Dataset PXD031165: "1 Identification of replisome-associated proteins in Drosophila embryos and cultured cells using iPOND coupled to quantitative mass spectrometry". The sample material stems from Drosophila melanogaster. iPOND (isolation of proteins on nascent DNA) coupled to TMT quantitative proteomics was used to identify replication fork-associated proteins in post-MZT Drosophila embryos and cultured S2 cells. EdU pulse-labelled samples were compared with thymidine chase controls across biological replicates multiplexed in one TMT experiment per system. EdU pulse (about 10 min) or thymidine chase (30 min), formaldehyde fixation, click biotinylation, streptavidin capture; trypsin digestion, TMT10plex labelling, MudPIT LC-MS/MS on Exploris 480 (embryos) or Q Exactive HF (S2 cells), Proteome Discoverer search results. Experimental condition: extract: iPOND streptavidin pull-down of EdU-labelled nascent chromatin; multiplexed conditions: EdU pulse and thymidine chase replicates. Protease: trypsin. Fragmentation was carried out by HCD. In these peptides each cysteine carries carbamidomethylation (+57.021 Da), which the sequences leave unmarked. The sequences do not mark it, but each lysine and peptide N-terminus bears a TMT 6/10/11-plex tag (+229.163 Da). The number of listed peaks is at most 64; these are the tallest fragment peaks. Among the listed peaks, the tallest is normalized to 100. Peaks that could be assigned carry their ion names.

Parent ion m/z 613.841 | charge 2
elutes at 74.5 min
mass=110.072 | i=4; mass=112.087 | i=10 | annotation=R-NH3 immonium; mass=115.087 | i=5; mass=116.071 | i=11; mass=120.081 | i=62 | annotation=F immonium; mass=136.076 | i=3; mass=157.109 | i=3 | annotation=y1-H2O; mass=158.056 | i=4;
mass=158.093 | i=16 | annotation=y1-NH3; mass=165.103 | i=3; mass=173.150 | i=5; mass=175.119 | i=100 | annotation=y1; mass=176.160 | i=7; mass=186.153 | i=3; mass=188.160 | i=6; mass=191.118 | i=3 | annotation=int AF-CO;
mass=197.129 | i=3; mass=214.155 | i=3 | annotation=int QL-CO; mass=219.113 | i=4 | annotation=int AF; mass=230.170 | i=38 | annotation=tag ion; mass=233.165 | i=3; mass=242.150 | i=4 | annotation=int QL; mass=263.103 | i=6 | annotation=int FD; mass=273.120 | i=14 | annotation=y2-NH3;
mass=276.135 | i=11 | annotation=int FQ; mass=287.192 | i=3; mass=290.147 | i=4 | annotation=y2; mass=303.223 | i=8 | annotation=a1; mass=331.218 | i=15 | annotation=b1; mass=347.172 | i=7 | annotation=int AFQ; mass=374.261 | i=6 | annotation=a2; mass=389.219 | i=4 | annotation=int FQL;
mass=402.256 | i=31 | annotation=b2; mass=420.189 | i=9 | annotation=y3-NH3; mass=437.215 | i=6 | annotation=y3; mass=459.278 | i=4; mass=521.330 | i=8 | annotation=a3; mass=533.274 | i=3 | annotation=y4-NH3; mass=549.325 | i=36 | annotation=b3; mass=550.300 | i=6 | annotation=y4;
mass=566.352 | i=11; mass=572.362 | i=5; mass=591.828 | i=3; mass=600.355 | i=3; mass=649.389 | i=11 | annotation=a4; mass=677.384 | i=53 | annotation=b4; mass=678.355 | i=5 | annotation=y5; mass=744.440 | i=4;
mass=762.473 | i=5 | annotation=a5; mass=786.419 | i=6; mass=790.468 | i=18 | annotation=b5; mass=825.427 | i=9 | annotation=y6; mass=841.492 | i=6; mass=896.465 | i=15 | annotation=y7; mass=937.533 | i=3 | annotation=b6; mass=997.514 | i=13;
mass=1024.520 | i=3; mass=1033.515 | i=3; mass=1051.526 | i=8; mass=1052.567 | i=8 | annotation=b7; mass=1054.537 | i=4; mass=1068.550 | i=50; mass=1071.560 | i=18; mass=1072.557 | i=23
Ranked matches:
* TAFQLFDR 99%
Formula: C54[13C]4H88N13[15N]O15; Monoisotopic mass: 1225.6658 Da; Matched intensity: 71%; Cleavages seen: 7 of 7; Precursor neutral mass: 1225.667 Da; Order not fixed by the main ion series: none